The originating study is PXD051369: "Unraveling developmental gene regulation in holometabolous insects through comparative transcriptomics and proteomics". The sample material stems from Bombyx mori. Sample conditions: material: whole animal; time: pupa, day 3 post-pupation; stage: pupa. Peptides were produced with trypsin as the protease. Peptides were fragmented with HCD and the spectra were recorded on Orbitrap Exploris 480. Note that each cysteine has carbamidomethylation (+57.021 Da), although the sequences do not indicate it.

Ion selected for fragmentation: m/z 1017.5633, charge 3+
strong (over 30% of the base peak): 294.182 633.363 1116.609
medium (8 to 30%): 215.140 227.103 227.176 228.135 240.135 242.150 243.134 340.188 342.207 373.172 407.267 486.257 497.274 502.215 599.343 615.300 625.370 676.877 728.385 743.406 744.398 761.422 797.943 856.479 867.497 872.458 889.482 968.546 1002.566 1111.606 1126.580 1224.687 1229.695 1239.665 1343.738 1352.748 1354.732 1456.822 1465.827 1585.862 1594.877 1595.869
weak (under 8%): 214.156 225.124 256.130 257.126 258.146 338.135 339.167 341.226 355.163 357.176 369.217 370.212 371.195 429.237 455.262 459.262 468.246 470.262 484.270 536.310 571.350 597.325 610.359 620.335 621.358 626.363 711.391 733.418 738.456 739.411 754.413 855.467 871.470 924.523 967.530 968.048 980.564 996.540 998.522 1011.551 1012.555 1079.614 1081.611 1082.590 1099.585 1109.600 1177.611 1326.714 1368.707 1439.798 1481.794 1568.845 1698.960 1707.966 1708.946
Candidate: IIDSGLEKPSALQIELNLNLQQPELFK
Probability: 0.99
Molecular formula: C138H228N34O43; Precursor mass error: -0.6 ppm; Matched intensity: 80%; Backbone bonds with an ion: 22 of 26; Measured neutral mass: 3049.668 Da
Explained peaks: 214.16 is LQ-28 internal, 215.14 is LE-28 internal, 225.12 is LE-18 internal, 227.10 is PE internal, 227.18 is b2, 228.14 is LN internal, 240.14 is EK-18 internal, 242.15 is LQ internal, 243.13 is LE internal, 256.13 is PSA internal, 257.13 is QQ internal, 258.15 is EK internal, 294.18 is y2, 339.17 is ELN-18 internal, 340.19 is PEL internal, 342.21 is b3, 355.16 is QPE internal, 357.18 is ELN internal, 369.22 is PSAL internal, 370.21 is LQQ internal, 371.20 is QIE internal, 373.17 is IDSG internal, 407.27 is y3, 429.24 is b4, 455.26 is LNLN internal, 468.25 is b5-18, 470.26 is IELN internal, 486.26 is b5, 497.27 is PSALQ internal, 536.31 is y4, 571.35 is a6, 599.34 is b6, 610.36 is PSALQI internal, 633.36 is y5, 676.88 is b13(2+), 728.39 is b7, 733.42 is b14(2+), 743.41 is y6-18, 744.40 is y6-17, 761.42 is y6, 797.94 is b15(2+), 856.48 is b8, 871.47 is y7-18, 872.46 is y7-17, 889.48 is y7, 968.05 is b18(2+), 968.55 is b18(2+) isotope, 1002.57 is y8, 1081.61 is b20(2+), 1099.59 is y9-17, 1111.61 is b11, 1116.61 is y9, 1224.69 is b12, 1229.70 is y10, 1326.71 is y11-17, 1343.74 is y11, 1352.75 is b13, 1439.80 is y12-17, 1456.82 is y12, 1465.83 is b14, 1568.85 is y13-17, 1585.86 is y13, 1594.88 is b15, 1595.87 is b15 isotope, 1698.96 is y14, 1707.97 is b16